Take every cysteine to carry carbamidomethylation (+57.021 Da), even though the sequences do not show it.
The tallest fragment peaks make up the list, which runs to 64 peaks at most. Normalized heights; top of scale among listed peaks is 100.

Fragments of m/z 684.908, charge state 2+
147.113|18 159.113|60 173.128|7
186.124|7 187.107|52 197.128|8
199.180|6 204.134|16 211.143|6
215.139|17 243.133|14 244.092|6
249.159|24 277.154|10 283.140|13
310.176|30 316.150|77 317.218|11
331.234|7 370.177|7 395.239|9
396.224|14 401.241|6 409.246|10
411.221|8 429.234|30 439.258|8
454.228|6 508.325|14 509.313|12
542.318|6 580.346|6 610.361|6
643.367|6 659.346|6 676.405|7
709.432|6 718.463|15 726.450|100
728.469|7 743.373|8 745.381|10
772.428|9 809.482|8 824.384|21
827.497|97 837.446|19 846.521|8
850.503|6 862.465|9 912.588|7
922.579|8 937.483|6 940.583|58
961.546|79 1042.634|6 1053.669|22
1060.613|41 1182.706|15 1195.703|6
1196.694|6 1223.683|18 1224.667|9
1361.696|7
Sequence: SVQ[Deamidated]LLTPANLLAK (almost certain)
Elemental formula: C62H109N15O19 | Intensity explained: 56% | Cleavages seen: 7 of 12 | Neutral mass: 1367.801 Da | Order not shown by the fragments: S1-V2, P7-L10, L11-A12
Peak labels: 147.113 y1, 159.113 a2, 187.107 b2, 197.128 internal LT-H2O, 215.139 internal LT, 243.133 internal Q[Deamidated]L, 283.140 internal PAN, 316.150 b3, 331.234 y3, 396.224 internal PANL, 401.241 a4, 411.221 b4-H2O, 429.234 b4, 542.318 b5, 580.346 internal PANLLA, 643.367 b6, 726.450 y7, 809.482 y8-H2O, 827.497 y8, 922.579 y9-H2O, 940.583 y9, 1053.669 y10, 1182.706 y11

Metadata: Organism(s): Homo sapiens. The sample: strain: NB4; material: cells; medium: RPMI-1640; method: label-free nanoLC-MS/MS, Q Exactive, Top10 HCD. Ions fragmented via HCD.